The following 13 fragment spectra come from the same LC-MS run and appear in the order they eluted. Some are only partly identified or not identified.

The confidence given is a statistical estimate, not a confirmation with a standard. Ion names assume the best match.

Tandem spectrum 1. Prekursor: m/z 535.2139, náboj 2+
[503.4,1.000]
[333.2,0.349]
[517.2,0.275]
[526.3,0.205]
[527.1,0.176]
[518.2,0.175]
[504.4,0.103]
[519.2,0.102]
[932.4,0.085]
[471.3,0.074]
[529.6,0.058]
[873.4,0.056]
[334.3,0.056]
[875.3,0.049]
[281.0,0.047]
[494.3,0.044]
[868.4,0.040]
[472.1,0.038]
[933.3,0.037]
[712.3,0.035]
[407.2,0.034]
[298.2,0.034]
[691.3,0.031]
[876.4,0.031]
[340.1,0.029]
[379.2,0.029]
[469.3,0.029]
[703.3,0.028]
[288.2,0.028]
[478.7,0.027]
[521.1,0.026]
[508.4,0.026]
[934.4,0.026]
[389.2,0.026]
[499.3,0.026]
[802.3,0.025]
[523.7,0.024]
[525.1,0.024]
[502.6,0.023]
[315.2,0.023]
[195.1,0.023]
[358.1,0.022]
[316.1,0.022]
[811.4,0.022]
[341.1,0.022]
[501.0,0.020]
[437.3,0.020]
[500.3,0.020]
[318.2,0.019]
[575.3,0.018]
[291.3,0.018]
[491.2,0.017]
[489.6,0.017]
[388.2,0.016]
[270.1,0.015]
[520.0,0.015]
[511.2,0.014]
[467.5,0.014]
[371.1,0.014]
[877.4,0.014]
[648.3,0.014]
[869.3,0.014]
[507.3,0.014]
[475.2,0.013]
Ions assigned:
b2: 195.1
b3-H2O: 340.1
b3: 358.1
y3: 379.2
p-H2O++: 526.3
b6: 691.3
y6: 712.3
y7: 875.3
y7 M+1: 876.4
y8: 932.4
y8 M+1: 933.3
Proposed sequence: HGM(+31.99)GFEGM(+15.99)R, tentative
Neutral mass: 1068.413 Da

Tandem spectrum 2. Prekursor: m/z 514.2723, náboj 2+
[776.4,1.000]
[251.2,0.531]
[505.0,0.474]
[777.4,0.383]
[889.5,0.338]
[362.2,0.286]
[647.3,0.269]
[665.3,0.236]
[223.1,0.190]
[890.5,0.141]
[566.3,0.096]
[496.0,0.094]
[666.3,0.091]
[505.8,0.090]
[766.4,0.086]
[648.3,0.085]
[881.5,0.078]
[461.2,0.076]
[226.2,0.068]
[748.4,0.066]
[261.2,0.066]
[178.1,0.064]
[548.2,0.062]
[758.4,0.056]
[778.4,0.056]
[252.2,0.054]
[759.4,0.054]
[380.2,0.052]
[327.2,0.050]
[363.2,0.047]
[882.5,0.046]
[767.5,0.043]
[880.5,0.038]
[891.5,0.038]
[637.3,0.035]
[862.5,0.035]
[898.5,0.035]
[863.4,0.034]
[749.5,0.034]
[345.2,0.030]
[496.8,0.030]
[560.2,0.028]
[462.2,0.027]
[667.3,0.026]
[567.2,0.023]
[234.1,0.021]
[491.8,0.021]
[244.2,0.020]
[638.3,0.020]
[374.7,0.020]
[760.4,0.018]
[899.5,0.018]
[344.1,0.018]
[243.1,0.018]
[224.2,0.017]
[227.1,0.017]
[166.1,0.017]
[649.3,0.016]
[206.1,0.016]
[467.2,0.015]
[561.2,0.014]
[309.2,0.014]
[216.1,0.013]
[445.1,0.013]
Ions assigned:
a2: 223.1
y2-NH3: 244.2
b2: 251.2
y2: 261.2
y3-NH3: 345.2
y3 or b3-H2O: 362.2
b3: 380.2
y4: 461.2
y4 M+1: 462.2
b4: 467.2
p-H2O++: 505.0
b5-H2O: 548.2
y5: 560.2
b5: 566.3
b5 M+1: 567.2
a6: 637.3
y6: 647.3
y6 M+1: 648.3
b6: 665.3
b6 M+1: 666.3
b7-H2O: 748.4
b7-H2O M+1: 749.5
y7-H2O: 758.4
b7: 766.4
b7 M+1: 767.5
y7: 776.4
y7 M+1: 777.4
b8-H2O: 862.5
b8: 880.5
y8: 889.5
y8 M+1: 890.5
Proposed sequence: HLESVVTNK as its M+1 isotope, tentative; HLESVVTN(+0.98)K, speculative
The extra dalton could be deamidation or an isotope peak.
Neutral mass: 1026.530 Da (M+1 peak)

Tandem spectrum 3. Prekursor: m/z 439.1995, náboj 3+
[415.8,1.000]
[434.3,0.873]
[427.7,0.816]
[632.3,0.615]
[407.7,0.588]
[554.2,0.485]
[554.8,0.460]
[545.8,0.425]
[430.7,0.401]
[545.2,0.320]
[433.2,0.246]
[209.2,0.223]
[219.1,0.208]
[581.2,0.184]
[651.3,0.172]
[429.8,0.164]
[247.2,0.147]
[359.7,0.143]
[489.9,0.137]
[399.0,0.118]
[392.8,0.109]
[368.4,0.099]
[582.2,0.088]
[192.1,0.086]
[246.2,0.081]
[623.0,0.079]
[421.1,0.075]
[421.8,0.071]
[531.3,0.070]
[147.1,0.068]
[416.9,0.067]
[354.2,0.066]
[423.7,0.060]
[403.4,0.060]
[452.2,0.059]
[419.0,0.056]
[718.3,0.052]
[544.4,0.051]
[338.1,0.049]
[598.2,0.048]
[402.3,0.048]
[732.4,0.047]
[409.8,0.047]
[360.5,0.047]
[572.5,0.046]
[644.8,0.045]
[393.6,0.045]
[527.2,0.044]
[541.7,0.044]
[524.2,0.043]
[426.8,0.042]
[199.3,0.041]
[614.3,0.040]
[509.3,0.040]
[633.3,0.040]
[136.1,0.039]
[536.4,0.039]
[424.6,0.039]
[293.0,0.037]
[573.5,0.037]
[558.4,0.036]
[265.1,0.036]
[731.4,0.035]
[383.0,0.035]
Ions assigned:
b2: 209.2
b6+++: 246.2
b3: 338.1
y5++: 359.7
b6++: 368.4
y9+++: 415.8
y3-H2O: 434.3
y3: 452.2
y7++: 489.9
y8++: 554.2
y4: 581.2
y4 M+1: 582.2
b5: 598.2
y5: 718.3
Proposed sequence: AHEFLHEM(+31.99)NR, good
Mods: dioxidation on M8
Precursor error: -0.6 ppm
Share of listed intensity explained: 35%
Bonds covered: 6 of 9
Source protein: Trehalose-6-phosphate hydrolase (treC, P28904)
Location: 229-238
Neutral mass: 1314.577 Da

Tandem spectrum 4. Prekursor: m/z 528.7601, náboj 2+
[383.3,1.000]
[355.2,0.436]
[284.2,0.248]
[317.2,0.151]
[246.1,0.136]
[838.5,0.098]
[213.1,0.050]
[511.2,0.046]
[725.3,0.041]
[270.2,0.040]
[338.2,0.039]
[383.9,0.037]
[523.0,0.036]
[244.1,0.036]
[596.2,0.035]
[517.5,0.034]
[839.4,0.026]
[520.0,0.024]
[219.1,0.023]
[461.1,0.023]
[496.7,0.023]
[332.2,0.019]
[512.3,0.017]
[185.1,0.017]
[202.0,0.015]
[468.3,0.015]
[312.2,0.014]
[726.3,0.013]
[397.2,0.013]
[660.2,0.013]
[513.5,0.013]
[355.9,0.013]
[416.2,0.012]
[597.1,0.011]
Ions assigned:
b2: 219.1
b3: 332.2
y4: 397.2
b4: 461.1
p-H2O++: 520.0
y7: 596.2
y7 M+1: 597.1
y8: 725.3
y8 M+1: 726.3
y9: 838.5
y9 M+1: 839.4
Proposed sequence: AM(+15.99)IEAGAAAVH, fair
Neutral mass: 1055.506 Da

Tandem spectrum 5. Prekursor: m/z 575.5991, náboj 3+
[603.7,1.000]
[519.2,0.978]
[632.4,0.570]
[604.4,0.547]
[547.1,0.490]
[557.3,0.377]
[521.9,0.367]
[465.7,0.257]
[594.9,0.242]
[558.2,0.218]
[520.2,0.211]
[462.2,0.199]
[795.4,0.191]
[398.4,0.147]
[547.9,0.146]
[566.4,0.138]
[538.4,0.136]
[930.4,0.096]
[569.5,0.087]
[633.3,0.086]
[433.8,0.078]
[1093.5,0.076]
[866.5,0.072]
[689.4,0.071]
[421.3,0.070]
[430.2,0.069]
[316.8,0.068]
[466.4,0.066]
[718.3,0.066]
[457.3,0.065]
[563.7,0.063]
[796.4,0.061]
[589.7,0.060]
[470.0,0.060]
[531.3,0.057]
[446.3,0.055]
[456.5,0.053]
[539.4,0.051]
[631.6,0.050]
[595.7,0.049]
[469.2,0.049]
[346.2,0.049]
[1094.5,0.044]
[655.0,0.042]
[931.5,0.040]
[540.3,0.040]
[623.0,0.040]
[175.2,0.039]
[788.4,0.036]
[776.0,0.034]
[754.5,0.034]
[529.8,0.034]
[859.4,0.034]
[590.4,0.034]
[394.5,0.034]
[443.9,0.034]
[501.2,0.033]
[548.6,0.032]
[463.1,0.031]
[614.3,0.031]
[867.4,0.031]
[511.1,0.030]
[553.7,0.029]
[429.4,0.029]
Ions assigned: nothing assigned
Proposed sequence: not identified
Neutral mass: 1723.775 Da

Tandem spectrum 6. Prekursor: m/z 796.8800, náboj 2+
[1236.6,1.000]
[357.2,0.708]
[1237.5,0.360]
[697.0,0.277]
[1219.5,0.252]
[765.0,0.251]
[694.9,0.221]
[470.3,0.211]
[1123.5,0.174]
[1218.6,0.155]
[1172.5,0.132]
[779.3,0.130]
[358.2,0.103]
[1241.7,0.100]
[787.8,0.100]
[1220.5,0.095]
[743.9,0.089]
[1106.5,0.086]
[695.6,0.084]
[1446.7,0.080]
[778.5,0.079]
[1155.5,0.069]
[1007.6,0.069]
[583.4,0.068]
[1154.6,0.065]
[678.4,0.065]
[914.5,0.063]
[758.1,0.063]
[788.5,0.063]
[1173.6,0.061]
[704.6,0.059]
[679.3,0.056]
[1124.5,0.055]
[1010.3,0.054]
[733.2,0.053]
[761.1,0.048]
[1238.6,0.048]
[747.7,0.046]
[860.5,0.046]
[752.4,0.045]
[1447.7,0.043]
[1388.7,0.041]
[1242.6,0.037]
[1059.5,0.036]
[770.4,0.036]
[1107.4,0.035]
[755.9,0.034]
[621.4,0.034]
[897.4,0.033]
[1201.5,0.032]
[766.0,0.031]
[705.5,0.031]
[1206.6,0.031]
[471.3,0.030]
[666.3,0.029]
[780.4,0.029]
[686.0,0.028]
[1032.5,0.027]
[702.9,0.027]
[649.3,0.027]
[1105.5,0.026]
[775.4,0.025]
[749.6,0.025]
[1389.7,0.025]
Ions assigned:
y3: 357.2
y3 M+1: 358.2
y4: 470.3
y4 M+1: 471.3
y5: 583.4
y10++: 621.4
y11++: 694.9
b6: 733.2
p-H2O++: 787.8
y7: 860.5
b8: 1010.3
b9-H2O: 1105.5
b9-NH3: 1106.5
b9-NH3 M+1: 1107.4
b9: 1123.5
b9 M+1: 1124.5
y9: 1154.6
b10-H2O: 1218.6
b10-NH3: 1219.5
b10-NH3 M+1: 1220.5
b10: 1236.6
b10 M+1: 1237.5
y10: 1241.7
y10 M+1: 1242.6
y11: 1388.7
y11 M+1: 1389.7
b12: 1446.7
b12 M+1: 1447.7
Proposed sequence: GM(+15.99)FSM(+31.99)MNYLLPLK, tentative; GM(+15.99)FSMM(+31.99)NYLLPLK, tentative
These differ only in where the modification sits.
Source protein: Phosphoenolpyruvate carboxykinase (ATP) (pckA, Q8X733)
Location: 214-226
Neutral mass: 1591.745 Da

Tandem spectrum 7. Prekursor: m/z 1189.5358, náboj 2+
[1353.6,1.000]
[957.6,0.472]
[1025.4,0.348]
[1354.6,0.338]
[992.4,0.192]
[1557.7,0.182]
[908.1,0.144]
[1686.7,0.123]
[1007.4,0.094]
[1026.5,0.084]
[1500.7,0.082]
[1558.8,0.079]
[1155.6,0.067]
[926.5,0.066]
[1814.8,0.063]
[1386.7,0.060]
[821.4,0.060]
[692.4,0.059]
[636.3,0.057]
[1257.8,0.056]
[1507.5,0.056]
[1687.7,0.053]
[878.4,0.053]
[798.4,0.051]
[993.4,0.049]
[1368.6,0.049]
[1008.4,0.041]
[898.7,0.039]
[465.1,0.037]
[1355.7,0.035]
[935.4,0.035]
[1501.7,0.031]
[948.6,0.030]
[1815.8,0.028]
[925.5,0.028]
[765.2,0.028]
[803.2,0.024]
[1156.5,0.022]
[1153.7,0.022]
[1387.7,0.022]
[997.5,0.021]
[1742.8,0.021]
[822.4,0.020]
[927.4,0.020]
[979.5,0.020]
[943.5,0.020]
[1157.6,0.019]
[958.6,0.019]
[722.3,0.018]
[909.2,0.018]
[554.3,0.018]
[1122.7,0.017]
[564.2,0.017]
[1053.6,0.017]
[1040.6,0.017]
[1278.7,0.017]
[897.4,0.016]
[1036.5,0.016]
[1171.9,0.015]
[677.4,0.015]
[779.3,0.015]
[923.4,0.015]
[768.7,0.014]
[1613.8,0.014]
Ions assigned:
b4: 465.1
b5: 564.2
y6: 636.3
b6: 692.4
y7: 765.2
b7: 821.4
b7 M+1: 822.4
y17++: 908.1
y9: 935.4
y18++: 957.6
y10: 992.4
y10 M+1: 993.4
a9: 997.5
b9-H2O: 1007.4
b9: 1025.4
b9 M+1: 1026.5
y11: 1155.6
y11 M+1: 1156.5
y13: 1353.6
y13 M+1: 1354.6
b12-H2O: 1368.6
b12: 1386.7
b12 M+1: 1387.7
y14 or b14: 1500.7
y15: 1557.7
y15 M+1: 1558.8
b15: 1613.8
y16: 1686.7
y16 M+1: 1687.7
b16: 1742.8
y17: 1814.8
y17 M+1: 1815.8
Proposed sequence: TLC(+47.98)VVQEGFPTYGGLEGGAM(+15.99)ER, fair
Neutral mass: 2377.057 Da

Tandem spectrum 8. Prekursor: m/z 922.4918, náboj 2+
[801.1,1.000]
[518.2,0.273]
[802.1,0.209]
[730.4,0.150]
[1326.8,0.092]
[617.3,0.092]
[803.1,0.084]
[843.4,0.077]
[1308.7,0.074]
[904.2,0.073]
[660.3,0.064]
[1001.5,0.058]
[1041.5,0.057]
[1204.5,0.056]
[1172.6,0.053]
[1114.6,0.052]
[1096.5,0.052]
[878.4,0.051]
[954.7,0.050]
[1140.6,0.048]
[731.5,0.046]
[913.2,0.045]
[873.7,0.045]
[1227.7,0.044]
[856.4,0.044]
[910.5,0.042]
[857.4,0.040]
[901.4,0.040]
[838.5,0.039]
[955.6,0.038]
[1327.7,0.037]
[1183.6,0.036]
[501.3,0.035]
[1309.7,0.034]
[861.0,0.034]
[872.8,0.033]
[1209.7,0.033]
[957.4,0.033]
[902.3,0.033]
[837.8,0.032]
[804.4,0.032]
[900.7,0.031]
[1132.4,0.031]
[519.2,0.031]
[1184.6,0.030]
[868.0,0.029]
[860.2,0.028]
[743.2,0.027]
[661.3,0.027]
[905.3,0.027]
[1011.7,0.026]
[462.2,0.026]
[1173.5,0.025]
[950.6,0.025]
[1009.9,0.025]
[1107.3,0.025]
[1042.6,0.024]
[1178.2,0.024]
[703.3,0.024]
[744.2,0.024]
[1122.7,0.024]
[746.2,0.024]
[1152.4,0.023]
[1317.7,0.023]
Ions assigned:
y5-NH3: 501.3
y5: 518.2
y5 M+1: 519.2
y6: 617.3
y7: 730.4
y7 M+1: 731.5
y8: 843.4
b10: 1001.5
b11-H2O: 1096.5
b11: 1114.6
y11: 1172.6
y11 M+1: 1173.5
b12-H2O: 1209.7
b12: 1227.7
b13-H2O: 1308.7
b13-H2O M+1: 1309.7
b13: 1326.8
b13 M+1: 1327.7
Proposed sequence: GLSVSDIDDVILVGGQTR, good
Mods: none
Precursor error: +0.2 ppm
Share of listed intensity explained: 31%
Bonds covered: 5 of 17
Source protein: Chaperone protein DnaK (dnaK, P0A6Z0)
Location: 328-345
Neutral mass: 1842.969 Da
Specificity: one end was not made by the enzyme

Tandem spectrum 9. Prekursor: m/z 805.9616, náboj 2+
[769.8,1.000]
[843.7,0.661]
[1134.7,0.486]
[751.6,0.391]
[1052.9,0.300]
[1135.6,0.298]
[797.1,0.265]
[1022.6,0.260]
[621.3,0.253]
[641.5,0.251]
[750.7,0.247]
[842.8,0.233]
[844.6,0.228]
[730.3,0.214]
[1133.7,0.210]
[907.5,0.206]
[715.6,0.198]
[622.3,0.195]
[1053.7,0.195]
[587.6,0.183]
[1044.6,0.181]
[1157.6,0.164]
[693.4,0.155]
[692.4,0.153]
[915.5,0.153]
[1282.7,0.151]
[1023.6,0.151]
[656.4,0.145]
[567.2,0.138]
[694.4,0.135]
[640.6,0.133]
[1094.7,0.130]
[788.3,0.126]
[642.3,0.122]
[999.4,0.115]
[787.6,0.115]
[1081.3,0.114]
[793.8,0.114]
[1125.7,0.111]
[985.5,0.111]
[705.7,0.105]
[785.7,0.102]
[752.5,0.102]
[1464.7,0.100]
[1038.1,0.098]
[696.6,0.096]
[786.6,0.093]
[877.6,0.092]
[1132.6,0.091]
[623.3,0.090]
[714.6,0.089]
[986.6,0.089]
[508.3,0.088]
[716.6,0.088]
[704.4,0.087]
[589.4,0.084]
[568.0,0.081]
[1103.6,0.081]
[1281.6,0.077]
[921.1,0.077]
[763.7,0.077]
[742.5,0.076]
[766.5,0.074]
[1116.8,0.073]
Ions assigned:
y6: 656.4
b6: 696.6
p-H2O++: 797.1
y8: 915.5
y9: 1044.6
b10-H2O: 1133.7
b10-NH3: 1134.7
b10-NH3 M+1: 1135.6
y10: 1157.6
b13: 1464.7
Proposed sequence: QLLVLEC(+57.02)VPVELAK, tentative
Neutral mass: 1609.909 Da

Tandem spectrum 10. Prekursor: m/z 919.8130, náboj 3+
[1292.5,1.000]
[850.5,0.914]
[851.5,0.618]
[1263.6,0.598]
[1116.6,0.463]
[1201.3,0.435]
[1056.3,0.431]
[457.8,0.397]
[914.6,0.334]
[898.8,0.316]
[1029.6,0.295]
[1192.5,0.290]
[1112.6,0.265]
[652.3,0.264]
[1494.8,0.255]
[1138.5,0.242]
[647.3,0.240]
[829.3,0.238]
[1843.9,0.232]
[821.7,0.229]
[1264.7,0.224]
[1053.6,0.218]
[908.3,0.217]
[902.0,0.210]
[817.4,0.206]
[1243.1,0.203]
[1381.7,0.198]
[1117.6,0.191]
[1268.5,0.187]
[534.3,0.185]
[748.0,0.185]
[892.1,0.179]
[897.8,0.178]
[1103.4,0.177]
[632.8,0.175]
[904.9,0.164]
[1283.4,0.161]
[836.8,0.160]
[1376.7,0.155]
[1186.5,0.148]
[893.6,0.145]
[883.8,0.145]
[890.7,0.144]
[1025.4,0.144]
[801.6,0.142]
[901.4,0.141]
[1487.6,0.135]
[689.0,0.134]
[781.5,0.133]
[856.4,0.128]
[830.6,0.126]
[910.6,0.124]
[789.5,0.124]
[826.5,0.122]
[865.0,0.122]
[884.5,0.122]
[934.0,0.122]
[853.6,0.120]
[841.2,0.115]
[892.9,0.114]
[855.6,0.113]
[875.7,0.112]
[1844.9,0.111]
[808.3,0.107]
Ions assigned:
y8++: 457.8
y4: 534.3
y5: 647.3
b6: 652.3
b7: 781.5
y7: 817.4
b15++: 821.7
b16++: 865.0
a8: 884.5
y8: 914.6
y9: 1029.6
y19++: 1053.6
b20++: 1056.3
b21++: 1112.6
y10: 1116.6
y10 M+1: 1117.6
b22++: 1186.5
y22++: 1201.3
b23++: 1243.1
b24++: 1292.5
b17: 1843.9
b17 M+1: 1844.9
Proposed sequence: DLKPVVEMGPDALIM(+31.99)SDPGLIM(+15.99)LVR, good
Mods: dioxidation on M15 and oxidation on M22
Precursor error: +0.3 ppm
Share of listed intensity explained: 42%
Bonds covered: 12 of 24
Source protein: tRNA hydroxylation protein P (trhP, P76403)
Location: 81-105
Neutral mass: 2756.417 Da

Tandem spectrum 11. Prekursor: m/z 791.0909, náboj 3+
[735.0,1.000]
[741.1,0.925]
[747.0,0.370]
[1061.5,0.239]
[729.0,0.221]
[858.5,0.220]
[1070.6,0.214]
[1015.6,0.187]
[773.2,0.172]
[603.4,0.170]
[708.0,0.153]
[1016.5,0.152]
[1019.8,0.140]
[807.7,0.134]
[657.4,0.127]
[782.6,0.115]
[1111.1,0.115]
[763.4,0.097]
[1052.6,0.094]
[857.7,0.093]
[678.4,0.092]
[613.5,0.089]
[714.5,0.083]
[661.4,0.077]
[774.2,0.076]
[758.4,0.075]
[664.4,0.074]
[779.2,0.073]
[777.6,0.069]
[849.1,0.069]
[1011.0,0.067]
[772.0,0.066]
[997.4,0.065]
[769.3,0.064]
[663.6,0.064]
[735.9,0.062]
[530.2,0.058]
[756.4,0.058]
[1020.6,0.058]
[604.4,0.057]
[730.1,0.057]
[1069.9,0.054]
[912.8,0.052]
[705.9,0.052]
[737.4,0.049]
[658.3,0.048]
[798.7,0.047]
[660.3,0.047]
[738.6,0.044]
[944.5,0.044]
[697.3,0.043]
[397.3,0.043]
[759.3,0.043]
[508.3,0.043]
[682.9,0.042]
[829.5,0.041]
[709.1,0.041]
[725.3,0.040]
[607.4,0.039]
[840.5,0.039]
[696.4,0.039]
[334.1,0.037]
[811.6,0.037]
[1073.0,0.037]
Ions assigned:
y3: 334.1
b4: 397.3
b13++: 613.5
y6: 657.4
y6 M+1: 658.3
b15++: 714.5
b16++: 772.0
b17++: 807.7
y8-H2O: 811.6
b9-NH3: 840.5
b9: 857.7
y9: 944.5
b11: 1015.6
b11 M+1: 1016.5
b21++: 1019.8
Proposed sequence: LAIVSTSNAGTPLTTDATPLLTVD, good
Mods: none
Precursor error: -0.9 ppm
Share of listed intensity explained: 18%
Bonds covered: 9 of 23
Source protein: Superoxide dismutase [Fe] (sodB, P0AGD5)
Location: 134-157
Neutral mass: 2370.251 Da
Specificity: one end was not made by the enzyme

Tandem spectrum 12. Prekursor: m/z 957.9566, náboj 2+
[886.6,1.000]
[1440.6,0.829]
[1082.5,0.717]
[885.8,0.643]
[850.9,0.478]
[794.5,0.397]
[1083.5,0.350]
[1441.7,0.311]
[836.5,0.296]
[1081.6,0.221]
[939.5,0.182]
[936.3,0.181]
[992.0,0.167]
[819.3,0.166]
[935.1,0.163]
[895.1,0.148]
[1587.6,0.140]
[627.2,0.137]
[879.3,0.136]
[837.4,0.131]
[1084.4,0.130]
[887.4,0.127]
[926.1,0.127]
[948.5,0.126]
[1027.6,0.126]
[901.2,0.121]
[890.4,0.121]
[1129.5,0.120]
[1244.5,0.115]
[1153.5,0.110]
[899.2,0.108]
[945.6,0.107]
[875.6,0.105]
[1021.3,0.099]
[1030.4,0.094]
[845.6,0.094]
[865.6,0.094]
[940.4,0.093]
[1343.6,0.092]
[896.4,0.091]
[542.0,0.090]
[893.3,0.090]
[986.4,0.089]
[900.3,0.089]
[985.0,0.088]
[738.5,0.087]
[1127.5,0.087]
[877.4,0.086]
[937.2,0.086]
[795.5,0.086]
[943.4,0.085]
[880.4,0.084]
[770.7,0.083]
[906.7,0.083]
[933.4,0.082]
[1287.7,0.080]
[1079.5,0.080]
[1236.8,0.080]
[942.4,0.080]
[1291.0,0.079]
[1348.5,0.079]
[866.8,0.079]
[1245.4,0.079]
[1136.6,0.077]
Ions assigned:
y13++: 794.5
y14++: 850.9
y8: 1030.4
y9: 1129.5
y10: 1244.5
y10 M+1: 1245.4
y11: 1343.6
y12: 1440.6
y12 M+1: 1441.7
y13: 1587.6
Proposed sequence: TIIM(+15.99)PVDVFEM(+31.99)ELSDK, tentative
Neutral mass: 1913.899 Da

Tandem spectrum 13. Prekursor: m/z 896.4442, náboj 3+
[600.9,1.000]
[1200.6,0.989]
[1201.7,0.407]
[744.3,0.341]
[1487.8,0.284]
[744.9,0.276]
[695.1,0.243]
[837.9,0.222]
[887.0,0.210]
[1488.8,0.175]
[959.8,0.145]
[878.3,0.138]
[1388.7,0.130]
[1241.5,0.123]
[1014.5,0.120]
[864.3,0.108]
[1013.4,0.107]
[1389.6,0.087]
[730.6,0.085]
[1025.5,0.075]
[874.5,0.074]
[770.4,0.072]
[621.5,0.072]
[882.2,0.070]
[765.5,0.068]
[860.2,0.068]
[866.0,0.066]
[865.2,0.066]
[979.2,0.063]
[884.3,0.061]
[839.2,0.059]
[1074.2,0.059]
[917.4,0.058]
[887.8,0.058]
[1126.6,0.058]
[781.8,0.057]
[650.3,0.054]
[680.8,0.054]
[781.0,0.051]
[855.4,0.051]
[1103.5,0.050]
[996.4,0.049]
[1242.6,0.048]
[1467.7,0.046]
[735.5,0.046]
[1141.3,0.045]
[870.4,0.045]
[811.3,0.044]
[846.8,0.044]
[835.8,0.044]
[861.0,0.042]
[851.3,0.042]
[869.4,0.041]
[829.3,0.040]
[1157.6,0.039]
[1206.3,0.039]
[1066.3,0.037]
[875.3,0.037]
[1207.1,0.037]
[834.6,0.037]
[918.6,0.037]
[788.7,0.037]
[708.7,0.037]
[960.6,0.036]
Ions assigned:
y11++: 600.9
y12++: 650.3
b12++: 695.1
b13++: 744.3
b7: 770.4
y15++: 837.9
y17++: 959.8
b9-NH3: 996.4
b9: 1013.4
y10: 1103.5
b10: 1126.6
y11: 1200.6
y11 M+1: 1201.7
b11: 1241.5
b11 M+1: 1242.6
b12: 1388.7
b12 M+1: 1389.6
b13: 1487.8
b13 M+1: 1488.8
Proposed sequence: LGEQENVGWIDFVPGENAETLIEK, good
Mods: none
Precursor error: -0.7 ppm
Share of listed intensity explained: 61%
Bonds covered: 7 of 23
Source protein: PTS system mannose-specific EIIAB component (manX, P69799)
Location: 25-48
Neutral mass: 2686.311 Da
Specificity: one end was not made by the enzyme

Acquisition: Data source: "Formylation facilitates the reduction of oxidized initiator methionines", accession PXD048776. Biological source: Escherichia coli. The protease here was trypsin. The method of fragmentation was CID. Fragment tolerance: 0.5 m/z.